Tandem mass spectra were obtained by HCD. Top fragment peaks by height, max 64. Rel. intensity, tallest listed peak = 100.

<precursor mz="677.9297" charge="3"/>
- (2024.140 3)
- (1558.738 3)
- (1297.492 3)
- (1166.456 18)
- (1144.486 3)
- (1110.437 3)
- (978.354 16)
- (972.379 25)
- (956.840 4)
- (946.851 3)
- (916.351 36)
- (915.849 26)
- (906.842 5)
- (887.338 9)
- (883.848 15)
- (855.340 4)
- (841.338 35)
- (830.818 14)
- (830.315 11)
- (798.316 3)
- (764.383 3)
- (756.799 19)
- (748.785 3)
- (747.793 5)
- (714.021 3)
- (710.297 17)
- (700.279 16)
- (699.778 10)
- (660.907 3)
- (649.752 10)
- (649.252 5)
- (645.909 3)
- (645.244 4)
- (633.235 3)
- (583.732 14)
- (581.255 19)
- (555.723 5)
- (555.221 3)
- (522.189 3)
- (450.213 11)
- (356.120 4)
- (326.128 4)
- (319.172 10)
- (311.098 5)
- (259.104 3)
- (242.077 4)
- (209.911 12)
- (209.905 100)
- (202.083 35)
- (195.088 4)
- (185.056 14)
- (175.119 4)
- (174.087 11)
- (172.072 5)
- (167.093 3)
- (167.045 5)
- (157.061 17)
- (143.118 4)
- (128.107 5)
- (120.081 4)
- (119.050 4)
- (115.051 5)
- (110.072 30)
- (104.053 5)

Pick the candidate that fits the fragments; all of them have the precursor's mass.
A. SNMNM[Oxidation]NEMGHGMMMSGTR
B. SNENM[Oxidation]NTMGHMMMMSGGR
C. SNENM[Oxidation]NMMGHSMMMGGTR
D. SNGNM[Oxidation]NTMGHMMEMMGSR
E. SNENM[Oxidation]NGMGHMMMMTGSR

Chosen: D (SNGNM[Oxidation]NTMGHMMEMMGSR). Count of matched b and y ions: 3 for A, 3 for B, 3 for C, 19 for D and 4 for E.

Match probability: 0.99
What each peak is: 916.351 (y16 2+ M+1); 841.338 (y7); 202.083 (b2); 110.072 (imm(H)); 915.849 (y16 2+); 972.379 (y8); 581.255 (y5); 756.799 (y13 2+); 1166.456 (y10); 710.297 (y6); 700.279 (y12 2+ M+1); 883.848 (y16-CH4SO 2+); 830.818 (y14 2+ M+1); 583.732 (y10 2+); 185.056 (b2-NH3); 450.213 (y4); 174.087 (a2); 830.315 (y14 2+); 319.172 (y3); 699.778 (y12 2+); 887.338 (y15 2+); 649.252 (y11 2+); 747.793 (y13-H2O 2+); 906.842 (y16-H2O 2+); 104.053 (imm(M)); 172.072 (int. NG); 242.077 (b3-NH3); 356.120 (b4-NH3); 175.119 (y1); 855.340 (y15-CH4SO 2+); 326.128 (int. MGH); 195.088 (int. GH); 798.316 (y14-CH4SO 2+); 555.221 (y9 2+); 259.104 (b3); 522.189 (b10-NH3 2+); 167.093 (int. GH-CO); 1297.492 (y11)